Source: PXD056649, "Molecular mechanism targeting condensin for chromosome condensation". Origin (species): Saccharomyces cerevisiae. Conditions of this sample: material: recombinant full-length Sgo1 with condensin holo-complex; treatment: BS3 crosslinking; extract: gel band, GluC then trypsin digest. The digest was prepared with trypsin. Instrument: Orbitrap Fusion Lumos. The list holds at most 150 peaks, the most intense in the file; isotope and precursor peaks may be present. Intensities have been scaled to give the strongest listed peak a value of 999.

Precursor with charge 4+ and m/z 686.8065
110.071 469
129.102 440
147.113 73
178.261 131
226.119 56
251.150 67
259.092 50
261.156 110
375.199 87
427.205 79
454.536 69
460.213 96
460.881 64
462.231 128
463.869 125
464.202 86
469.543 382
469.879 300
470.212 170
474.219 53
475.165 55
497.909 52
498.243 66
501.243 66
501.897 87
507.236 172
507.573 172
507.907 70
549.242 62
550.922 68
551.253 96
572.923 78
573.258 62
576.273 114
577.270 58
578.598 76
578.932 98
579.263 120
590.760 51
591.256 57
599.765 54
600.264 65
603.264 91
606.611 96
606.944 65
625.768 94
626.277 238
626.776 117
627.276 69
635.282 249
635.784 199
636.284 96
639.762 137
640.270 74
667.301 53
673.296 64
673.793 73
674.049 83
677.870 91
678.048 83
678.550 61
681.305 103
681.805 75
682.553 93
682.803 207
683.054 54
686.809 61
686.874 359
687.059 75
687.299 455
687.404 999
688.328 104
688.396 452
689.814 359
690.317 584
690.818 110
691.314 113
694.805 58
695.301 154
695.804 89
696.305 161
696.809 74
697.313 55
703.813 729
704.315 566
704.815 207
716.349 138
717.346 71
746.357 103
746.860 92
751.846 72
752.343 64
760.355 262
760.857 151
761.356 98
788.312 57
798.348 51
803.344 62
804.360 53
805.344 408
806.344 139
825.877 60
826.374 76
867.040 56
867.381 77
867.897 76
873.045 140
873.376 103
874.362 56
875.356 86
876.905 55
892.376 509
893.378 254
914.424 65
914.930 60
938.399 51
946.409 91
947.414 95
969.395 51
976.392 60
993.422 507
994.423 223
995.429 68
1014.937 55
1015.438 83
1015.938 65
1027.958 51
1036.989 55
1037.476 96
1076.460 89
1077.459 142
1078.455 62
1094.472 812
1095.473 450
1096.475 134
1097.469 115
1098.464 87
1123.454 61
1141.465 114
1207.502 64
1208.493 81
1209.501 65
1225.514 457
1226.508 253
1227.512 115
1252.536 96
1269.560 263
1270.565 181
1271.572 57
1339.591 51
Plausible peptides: {"KTEDEIHEDTAHLMTTSN[Deamidated]NNSNNK": "98%"}
Modified residues: deamidation on N18 | Formula: C109H174N34O47S | Error: -0.8 ppm | Backbone bonds with an ion: 19 of 23 | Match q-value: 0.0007 | Taxon: Saccharomyces cerevisiae | Measured neutral mass: 2743.197 Da | Order not fixed by the main ion series: K1-D4, E8-D9
Peak identities: 147.113: y1; 261.156: y2; 375.199: y3; 462.231: y4; 576.273: y5; 690.317: y6; 805.344: y7; 892.376: y8; 993.422: y9; 1094.472: y10; 1225.514: y11; 946.409: y17²⁺; 1014.937: y18²⁺; 474.219: b4; 603.264: b5; 716.349: b6; 427.205: b7²⁺; 549.242: b9²⁺; 599.765: b10²⁺; 1269.560: b11; 635.282: b11²⁺; 703.813: b12²⁺; 469.543: b12³⁺; 760.355: b13²⁺; 507.236: b13³⁺; 825.877: b14²⁺; 550.922: b14³⁺; 1027.958: b18²⁺; 129.102: y1-H2O; 673.296: y6-NH3; 788.312: y7-NH3; 874.362: y8-H2O; 875.356: y8-NH3; 976.392: y9-NH3; 1076.460: y10-H2O; 1207.502: y11-H2O; 1208.493: y11-NH3; 590.760: b10-H2O²⁺; 591.256: b10-NH3²⁺; 1252.536: b11-NH3; 626.277: b11-H2O²⁺; 694.805: b12-H2O²⁺; 695.301: b12-NH3²⁺; 751.846: b13-NH3²⁺; 682.553: prec-NH3⁴⁺; 686.809: prec⁴⁺; 251.150: int(IH); 475.165: int(TEDE); 110.071: immonium H; 469.879: b12³⁺ isotope; 470.212: b12³⁺ 2nd isotope; 507.573: b13³⁺ isotope; 507.907: b13³⁺ 2nd isotope; 551.253: b14³⁺ isotope; 600.264: b10²⁺ isotope; 626.776: b11-H2O²⁺ isotope; 627.276: b11-H2O²⁺ 2nd isotope; 635.784: b11²⁺ isotope; 636.284: b11²⁺ 2nd isotope; 682.803: prec-NH3⁴⁺ isotope; 683.054: prec-NH3⁴⁺ 2nd isotope; 687.059: prec⁴⁺ isotope; 691.314: y6 isotope; 695.804: b12-NH3²⁺ isotope; 704.315: b12²⁺ isotope; 704.815: b12²⁺ 2nd isotope; 717.346: b6 isotope; 752.343: b13-NH3²⁺ isotope; 760.857: b13²⁺ isotope; 761.356: b13²⁺ 2nd isotope; 806.344: y7 isotope; 826.374: b14²⁺ isotope; 893.378: y8 isotope; 994.423: y9 isotope; 995.429: y9 2nd isotope; 1015.438: y18²⁺ isotope; 1015.938: y18²⁺ 2nd isotope; 1095.473: y10 isotope; 1096.475: y10 2nd isotope; 1097.469: y10 3rd isotope; 1209.501: y11-NH3 isotope; 1226.508: y11 isotope; 1227.512: y11 2nd isotope; 1270.565: b11 isotope; 1271.572: b11 2nd isotope